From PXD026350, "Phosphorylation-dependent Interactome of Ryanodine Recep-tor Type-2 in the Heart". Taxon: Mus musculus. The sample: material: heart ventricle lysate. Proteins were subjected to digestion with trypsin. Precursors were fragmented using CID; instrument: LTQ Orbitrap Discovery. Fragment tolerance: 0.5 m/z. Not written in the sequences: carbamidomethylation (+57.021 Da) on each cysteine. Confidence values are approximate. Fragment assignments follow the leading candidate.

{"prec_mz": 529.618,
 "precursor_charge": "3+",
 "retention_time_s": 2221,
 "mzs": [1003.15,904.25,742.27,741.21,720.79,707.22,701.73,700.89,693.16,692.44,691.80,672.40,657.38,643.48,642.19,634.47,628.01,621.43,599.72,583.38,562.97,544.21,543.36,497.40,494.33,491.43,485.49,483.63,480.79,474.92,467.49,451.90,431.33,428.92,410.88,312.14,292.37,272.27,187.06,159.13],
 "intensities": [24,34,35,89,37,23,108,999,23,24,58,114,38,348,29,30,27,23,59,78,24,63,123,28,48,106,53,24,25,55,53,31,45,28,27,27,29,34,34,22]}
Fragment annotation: 431.33 (y3) | 657.38 (y5) | 410.88 (y6++) | 474.92 (y7++) | 543.36 (y8++) | 643.48 (y10++) | 700.89 (y11++) | 491.43 (y12+++) | 187.06 (b2) | 720.79 (b12++) | 159.13 (a2)
Rank 1: DADSIHQYLLQRK (confidence 99%)
Molecular formula: C69H111N21O22 | Cleavages seen: 9 of 12 | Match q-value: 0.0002 | Source protein: Puromycin-sensitive aminopeptidase (Npepps, Q11011) | Residues: 902-914